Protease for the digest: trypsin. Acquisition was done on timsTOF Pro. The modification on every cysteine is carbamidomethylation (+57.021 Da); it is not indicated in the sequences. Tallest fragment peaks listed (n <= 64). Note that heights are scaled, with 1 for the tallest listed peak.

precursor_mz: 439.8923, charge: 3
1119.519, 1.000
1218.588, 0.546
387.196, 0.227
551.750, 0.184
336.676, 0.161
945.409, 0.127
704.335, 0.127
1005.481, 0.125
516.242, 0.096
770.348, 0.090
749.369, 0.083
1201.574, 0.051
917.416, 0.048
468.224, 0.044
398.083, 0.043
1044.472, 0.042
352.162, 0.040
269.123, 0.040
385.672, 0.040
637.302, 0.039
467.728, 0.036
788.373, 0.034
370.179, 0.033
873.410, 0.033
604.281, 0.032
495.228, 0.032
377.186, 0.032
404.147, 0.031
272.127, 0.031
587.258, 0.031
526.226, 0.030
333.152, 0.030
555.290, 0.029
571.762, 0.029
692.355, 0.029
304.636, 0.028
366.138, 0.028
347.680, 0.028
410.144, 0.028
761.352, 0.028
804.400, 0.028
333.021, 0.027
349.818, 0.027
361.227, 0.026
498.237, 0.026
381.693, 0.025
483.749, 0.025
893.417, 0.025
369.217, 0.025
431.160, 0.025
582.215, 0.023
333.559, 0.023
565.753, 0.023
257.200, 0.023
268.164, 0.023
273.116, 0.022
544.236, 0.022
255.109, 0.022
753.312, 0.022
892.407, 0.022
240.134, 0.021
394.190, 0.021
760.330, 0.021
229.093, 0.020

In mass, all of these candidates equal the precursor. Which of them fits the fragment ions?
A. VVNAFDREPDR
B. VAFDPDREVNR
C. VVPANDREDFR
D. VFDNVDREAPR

A, sequence VVNAFDREPDR.

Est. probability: 99%
Explained peaks:
ion	m/z
y9	1119.519
y10	1218.588
y3	387.196
y9-NH3^2+	551.750
y5^2+	336.676
y8	1005.481
y4	516.242
y6-NH3	770.348
y7-NH3	917.416
y6-NH3^2+	385.672
y7^2+	467.728
y4-H2O	498.237
y2-NH3	273.116
y6^2+	394.190